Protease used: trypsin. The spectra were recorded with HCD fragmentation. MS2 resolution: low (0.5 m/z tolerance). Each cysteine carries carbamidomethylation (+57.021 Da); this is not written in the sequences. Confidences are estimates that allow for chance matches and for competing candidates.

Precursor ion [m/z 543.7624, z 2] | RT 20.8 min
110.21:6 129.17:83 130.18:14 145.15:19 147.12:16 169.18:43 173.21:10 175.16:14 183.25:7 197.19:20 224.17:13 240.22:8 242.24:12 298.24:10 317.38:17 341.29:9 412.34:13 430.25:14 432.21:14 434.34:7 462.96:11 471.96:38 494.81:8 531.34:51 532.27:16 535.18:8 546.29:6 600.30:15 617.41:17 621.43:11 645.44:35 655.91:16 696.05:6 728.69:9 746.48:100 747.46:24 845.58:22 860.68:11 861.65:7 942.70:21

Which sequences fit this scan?
GSPVTNPGSDR
Est. probability: 0.99

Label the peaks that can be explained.
  746.48 y7
  531.34 y5
  471.96 y9++
  645.44 y6
  747.46 y7 isotope
  845.58 y8
  942.70 y9
  145.15 b2
  532.27 y5 isotope
  175.16 y1
  224.17 b3-H2O
  242.24 b3
  462.96 y9-H2O++
  341.29 b4
  434.34 y4

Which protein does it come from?
DNA-directed RNA polymerase subunit beta' (rpoC, Q9RVW0), residues 605 to 615.